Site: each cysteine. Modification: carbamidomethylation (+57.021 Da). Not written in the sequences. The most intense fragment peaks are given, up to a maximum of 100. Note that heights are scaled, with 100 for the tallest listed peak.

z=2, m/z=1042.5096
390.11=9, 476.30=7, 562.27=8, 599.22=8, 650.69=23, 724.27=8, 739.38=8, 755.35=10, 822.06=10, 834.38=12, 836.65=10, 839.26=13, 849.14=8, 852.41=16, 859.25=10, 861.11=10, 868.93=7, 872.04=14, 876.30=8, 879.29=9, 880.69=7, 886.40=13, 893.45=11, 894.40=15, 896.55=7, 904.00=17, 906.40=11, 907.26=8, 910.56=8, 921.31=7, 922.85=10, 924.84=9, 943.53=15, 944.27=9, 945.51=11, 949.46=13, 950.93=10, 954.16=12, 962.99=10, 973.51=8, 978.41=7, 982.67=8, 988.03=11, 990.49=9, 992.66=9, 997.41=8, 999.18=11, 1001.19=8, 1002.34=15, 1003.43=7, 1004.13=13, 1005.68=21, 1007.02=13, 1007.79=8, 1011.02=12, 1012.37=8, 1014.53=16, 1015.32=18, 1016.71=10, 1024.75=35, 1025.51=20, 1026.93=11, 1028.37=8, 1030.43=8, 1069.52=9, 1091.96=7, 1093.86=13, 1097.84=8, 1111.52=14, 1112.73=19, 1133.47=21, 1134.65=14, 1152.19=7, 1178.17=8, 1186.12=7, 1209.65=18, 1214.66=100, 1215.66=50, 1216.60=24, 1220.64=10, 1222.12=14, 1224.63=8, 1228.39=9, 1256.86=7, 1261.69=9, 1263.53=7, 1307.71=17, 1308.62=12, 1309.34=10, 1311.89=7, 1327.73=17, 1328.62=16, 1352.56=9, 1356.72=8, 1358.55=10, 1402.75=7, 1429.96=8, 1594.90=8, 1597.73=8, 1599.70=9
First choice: TPYEASQSSSPLWYAIQR
Confidence: 0.90
Formula: C94H138N24O30
Backbone bonds with an ion: 8 of 17
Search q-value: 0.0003
From protein: Purple acid phosphatase (KP509_36G026900, A0A8T2QB51)
Neutral mass: 2083.005 Da
Order not fixed by the main ion series: T1-P2, Y3-A5, S6-Q7, S10-P11, W13-Y14, A15-R18
Identified fragments: b5+ 562.27, y6+ 836.65, y16++ 943.53, y7+ 949.46, y9+ 1133.47, y9+ 13C 1134.65, y10+ 1220.64, y11+ 1307.71, y11+ 13C 1308.62, b14+ 1597.73

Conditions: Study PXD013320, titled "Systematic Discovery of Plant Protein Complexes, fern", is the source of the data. Species of origin: Ceratopteris richardii. Conditions of this sample: run type: fraction series; material: frond extract; extract: native extract, size exclusion chromatography. Peptides were produced with trypsin as the protease. The mass spectrometer was Orbitrap Fusion. The fragment scans are low resolution (about ±0.5 m/z).